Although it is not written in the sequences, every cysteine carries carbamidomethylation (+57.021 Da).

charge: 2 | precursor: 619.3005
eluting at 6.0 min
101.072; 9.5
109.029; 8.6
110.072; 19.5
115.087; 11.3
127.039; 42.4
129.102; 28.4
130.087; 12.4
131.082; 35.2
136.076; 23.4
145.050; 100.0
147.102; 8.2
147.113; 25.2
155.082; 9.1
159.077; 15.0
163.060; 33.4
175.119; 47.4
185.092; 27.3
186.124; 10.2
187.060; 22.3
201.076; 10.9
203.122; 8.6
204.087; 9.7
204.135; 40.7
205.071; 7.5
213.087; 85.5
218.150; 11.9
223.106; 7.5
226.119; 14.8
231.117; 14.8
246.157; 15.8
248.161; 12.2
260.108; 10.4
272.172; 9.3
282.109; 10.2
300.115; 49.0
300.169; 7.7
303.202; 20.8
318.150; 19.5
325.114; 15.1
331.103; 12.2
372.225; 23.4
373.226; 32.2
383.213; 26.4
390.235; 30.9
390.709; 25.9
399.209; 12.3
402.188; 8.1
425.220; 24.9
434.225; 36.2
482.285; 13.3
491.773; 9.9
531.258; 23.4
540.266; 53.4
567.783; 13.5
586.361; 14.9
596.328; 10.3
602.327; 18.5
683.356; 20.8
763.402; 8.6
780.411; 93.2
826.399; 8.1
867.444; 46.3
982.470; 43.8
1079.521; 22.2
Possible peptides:
#1 SAPDSPSNVHAR: confident
Mods: none | Calculated mass: 1236.5847 Da | Precursor error: +1.4 ppm | Matched intensity: 38% | Backbone bonds with an ion: 10 of 11 | Source protein: Uncharacterized protein (CHLRE_03g181100v5, A0A2K3DXS8) | Position in protein: 591-602 | Taxon: Chlamydomonas reinhardtii | Precursor neutral mass: 1236.586 Da
Assignments: {"y1": 175.119, "y2": 246.157, "y3": 383.213, "y4": 482.285, "y5": 596.328, "y6": 683.356, "y7": 780.411, "y7²⁺": 390.709, "y8": 867.444, "y8²⁺": 434.225, "y9": 982.470, "y10": 1079.521, "y10²⁺": 540.266, "b2": 159.077, "y8-H2O²⁺": 425.220, "y10-H2O²⁺": 531.258, "a2": 131.082, "imm H": 110.072}

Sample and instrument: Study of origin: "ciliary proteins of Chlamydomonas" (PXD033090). The sample under study is from Chlamydomonas reinhardtii. Sample details: strain: 21gr (CC-1690, mt+); genotype: wild type; material: cilia. Enzyme used for proteolysis: trypsin. How were the spectra acquired? On Q Exactive HF, using HCD.